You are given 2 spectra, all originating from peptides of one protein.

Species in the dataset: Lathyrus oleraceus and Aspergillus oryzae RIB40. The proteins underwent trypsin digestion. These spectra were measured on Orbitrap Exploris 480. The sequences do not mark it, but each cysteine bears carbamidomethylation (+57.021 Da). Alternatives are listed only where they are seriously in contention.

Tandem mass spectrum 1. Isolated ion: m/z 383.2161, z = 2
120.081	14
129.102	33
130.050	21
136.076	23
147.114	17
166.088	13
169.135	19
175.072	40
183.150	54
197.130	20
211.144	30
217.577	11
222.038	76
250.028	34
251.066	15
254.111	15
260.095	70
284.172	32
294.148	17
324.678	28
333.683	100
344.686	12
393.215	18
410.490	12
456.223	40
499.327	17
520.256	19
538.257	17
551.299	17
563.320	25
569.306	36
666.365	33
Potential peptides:
1) VPIGDHK - 98%
Assignments:
120.081	14	?
129.102	33	y1-H2O
130.050	21	?
136.076	23	?
147.114	17	y1
166.088	13	?
169.135	19	a2
175.072	40	?
183.150	54	?
197.130	20	b2
211.144	30	?
217.577	11	?
222.038	76	?
250.028	34	?
251.066	15	?
254.111	15	?
260.095	70	?
284.172	32	y2
294.148	17	?
324.678	28	y6-H2O 2+
333.683	100	y6 2+
344.686	12	?
393.215	18	?
410.490	12	?
456.223	40	y4
499.327	17	?
520.256	19	int(PIGDH)
538.257	17	?
551.299	17	y5-H2O
563.320	25	?
569.306	36	y5
666.365	33	y6

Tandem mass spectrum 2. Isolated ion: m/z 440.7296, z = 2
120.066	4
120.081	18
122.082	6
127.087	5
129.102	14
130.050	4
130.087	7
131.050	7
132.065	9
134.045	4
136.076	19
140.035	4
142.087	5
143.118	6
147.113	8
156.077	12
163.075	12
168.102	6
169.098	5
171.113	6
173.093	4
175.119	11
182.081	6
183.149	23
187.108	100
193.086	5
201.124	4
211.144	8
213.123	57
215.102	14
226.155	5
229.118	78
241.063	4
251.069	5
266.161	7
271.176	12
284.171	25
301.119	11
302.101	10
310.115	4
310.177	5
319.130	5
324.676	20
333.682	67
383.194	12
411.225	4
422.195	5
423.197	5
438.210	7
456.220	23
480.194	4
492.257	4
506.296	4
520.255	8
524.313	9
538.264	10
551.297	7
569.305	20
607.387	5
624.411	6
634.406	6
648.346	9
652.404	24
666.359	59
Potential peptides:
1) DVPIGDHK - 99%
Assignments:
120.066	4	?
120.081	18	?
122.082	6	?
127.087	5	?
129.102	14	y1-H2O
130.050	4	?
130.087	7	y1-NH3
131.050	7	?
132.065	9	?
134.045	4	?
136.076	19	?
140.035	4	?
142.087	5	?
143.118	6	int(IG-CO)
147.113	8	y1
156.077	12	?
163.075	12	?
168.102	6	?
169.098	5	?
171.113	6	int(IG)
173.093	4	?
175.119	11	?
182.081	6	?
183.149	23	int(PI-CO)
187.108	100	a2
193.086	5	?
201.124	4	?
211.144	8	int(PI)
213.123	57	?
215.102	14	b2
226.155	5	?
229.118	78	?
241.063	4	?
251.069	5	?
266.161	7	y2-H2O
271.176	12	?
284.171	25	y2
301.119	11	?
302.101	10	?
310.115	4	int(GDH)
310.177	5	?
319.130	5	?
324.676	20	y6-H2O 2+
333.682	67	y6 2+
383.194	12	int(PIGD)
411.225	4	?
422.195	5	?
423.197	5	int(IGDH)
438.210	7	y4-H2O
456.220	23	y4
480.194	4	?
492.257	4	?
506.296	4	?
520.255	8	int(PIGDH)
524.313	9	?
538.264	10	?
551.297	7	y5-H2O
569.305	20	y5
607.387	5	?
624.411	6	?
634.406	6	?
648.346	9	y6-H2O
652.404	24	?
666.359	59	y6

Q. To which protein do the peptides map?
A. DNA, SC113 (AO090113000196, Q2U5C7, Aspergillus oryzae).

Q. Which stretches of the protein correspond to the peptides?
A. DVPIGDHK (83-90), VPIGDHK (84-90).

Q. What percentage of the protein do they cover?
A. Covered residues: 8/105 (8%).